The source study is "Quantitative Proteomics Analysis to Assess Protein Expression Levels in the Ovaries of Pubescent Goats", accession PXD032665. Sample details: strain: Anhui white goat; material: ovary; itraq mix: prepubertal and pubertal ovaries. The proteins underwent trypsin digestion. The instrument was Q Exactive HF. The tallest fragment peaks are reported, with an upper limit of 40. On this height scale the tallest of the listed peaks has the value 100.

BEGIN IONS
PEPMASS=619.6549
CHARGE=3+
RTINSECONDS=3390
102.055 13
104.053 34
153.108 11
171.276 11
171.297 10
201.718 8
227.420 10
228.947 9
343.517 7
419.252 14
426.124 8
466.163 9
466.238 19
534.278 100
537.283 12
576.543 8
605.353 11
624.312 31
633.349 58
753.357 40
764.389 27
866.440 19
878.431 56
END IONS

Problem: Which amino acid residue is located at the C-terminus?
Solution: Arginine, R.

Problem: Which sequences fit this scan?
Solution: (itraq8)-NDVMNLLESAGFSR
Confidence: 99%

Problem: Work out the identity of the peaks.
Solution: 466.238 y4 | 537.283 y5 | 624.312 y6 | 753.357 y7 | 866.440 y8 | 419.252 b1 | 534.278 b2 | 633.349 b3 | 764.389 b4 | 878.431 b5 | 605.353 a3 | 102.055 immonium E | 104.053 immonium M

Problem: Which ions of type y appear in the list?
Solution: y4, y5, y6, y7 and y8.